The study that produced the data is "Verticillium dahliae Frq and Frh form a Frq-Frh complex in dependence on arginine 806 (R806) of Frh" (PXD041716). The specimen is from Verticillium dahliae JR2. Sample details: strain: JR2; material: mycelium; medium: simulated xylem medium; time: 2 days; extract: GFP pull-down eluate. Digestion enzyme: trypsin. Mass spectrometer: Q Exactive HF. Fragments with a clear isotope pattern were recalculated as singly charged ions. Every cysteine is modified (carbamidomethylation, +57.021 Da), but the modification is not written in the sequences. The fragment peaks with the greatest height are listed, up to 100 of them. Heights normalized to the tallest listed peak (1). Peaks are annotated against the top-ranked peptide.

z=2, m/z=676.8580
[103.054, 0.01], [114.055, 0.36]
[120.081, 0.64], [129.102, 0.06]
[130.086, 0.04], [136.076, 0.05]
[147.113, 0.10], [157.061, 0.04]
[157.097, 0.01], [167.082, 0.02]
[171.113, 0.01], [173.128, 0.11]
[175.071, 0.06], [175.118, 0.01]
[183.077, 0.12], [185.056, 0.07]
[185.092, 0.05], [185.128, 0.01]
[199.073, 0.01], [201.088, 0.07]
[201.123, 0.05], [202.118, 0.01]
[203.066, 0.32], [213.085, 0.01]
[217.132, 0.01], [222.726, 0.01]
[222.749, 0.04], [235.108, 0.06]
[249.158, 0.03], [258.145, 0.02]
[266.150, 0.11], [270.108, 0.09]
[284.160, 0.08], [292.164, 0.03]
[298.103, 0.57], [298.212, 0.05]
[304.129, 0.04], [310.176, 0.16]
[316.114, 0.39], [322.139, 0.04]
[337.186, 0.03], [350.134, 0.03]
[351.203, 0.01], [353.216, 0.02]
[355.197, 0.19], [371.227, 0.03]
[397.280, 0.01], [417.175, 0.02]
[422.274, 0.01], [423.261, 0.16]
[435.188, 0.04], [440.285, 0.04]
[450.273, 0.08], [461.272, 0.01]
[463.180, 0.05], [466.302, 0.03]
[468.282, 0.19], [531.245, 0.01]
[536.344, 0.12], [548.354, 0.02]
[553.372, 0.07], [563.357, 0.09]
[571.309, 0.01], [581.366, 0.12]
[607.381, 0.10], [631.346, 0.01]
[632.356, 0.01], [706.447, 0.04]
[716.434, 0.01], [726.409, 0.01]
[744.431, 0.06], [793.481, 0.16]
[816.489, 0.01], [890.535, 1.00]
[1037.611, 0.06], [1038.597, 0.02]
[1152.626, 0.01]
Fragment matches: b1 114.055 | Imm-F 120.081 | y1-H2O 129.102 | y1-NH3 130.086 | Imm-Y 136.076 | y1 147.113 | PS-CO internal 157.097 | PS-H2O internal 167.082 | VA internal 171.113 | SD-CO internal 175.071 | b2-H2O 183.077 | SD-H2O internal 185.056 | PS internal 185.092 | AL internal 185.128 | b2 201.088 | SD internal 203.066 | SVA internal 258.145 | PSV-H2O internal 266.150 | PSV internal 284.160 | y2-H2O 292.164 | b3-H2O 298.103 | ALL internal 298.212 | y2 310.176 | b3 316.114 | SDF internal 350.134 | PSVA internal 355.197 | SVAL internal 371.227 | VALL internal 397.280 | y3 423.261 | a4 435.188 | ALLY internal 461.272 | b4 463.180 | PSVAL internal 468.282 | y4 536.344 | PSVALL internal 581.366 | y5 607.381 | y6 706.447 | y7 793.481 | y8 890.535 | y9 1037.611 | y10 1152.626
Possible identities: {"[Acetyl]-ASDFPSVALLYK": 0.99}
PTMs: acetylation on the N-terminus
Formula: C64H97N13O19
Calculated mass: 1351.7024 Da
Explained intensity: 83%
Bonds covered: 11 of 11
From protein: Macro domain-containing protein (BJF96_g5468, A0AA44WKA8)
Position in protein: 2-13
Species: Verticillium dahliae
Measured neutral mass: 1351.701 Da
Order not shown by the fragments: none